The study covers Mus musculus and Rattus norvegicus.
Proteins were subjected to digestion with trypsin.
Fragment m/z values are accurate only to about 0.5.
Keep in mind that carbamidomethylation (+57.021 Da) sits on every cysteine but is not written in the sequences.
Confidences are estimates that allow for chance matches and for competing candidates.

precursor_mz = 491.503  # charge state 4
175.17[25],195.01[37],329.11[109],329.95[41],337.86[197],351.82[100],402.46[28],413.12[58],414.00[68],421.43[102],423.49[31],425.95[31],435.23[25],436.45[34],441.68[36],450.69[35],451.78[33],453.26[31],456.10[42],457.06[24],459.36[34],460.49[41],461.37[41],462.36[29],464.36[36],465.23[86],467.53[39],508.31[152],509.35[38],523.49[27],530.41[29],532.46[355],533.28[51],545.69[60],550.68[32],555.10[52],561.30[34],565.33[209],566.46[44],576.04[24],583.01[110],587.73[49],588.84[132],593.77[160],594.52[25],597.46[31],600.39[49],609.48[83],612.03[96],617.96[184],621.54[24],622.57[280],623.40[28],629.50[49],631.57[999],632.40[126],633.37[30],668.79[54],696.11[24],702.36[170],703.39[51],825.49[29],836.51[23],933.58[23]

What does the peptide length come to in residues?
A total of 18 residues.

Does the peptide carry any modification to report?
Reportable modification: yes; formylation on the N-terminus.

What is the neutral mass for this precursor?
The calculation (m/z − 1.00728) × 4 returns 1961.983 Da.

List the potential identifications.
1) (fo)-RPPEGHPTPRPASPEPGR (85%)
2) another sequence or form (15%)

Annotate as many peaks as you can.
631.57 -> y12²⁺, 532.46 -> y10²⁺, 622.57 -> y12-H2O²⁺, 565.33 -> b5, 702.36 -> b6, 593.77 -> y17³⁺, 508.31 -> b4, 583.01 -> y11²⁺, 329.11 -> y3, 421.43 -> y12³⁺, 351.82 -> b6²⁺, 703.39 -> b6 13C, 566.46 -> b5 13C, 509.35 -> b4 13C, 175.17 -> y1

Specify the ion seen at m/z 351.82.
m/z 351.82 corresponds to b6²⁺, i.e. the first 6 residues (RPPEGH), charge 2+.